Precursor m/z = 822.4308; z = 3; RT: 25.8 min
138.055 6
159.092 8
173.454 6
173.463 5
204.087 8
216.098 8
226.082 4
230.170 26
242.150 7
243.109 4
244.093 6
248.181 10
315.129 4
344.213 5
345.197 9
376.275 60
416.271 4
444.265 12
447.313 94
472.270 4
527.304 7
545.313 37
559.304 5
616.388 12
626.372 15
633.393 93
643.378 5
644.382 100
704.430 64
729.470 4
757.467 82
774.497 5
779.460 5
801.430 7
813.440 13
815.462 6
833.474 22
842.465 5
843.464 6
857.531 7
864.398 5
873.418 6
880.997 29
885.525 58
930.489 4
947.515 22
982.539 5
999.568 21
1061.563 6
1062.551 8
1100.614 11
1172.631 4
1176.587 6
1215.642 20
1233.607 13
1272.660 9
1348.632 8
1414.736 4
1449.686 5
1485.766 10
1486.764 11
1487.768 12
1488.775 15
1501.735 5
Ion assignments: no ion series assigned
Suggested sequence: no reliable match
Observed mass: 2464.271 Da

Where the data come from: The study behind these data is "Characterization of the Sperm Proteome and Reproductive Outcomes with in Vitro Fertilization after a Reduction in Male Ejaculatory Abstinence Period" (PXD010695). Taxonomy: Homo sapiens. The sample was digested using trypsin. Tandem mass spectra were obtained on Orbitrap Fusion by means of HCD fragmentation.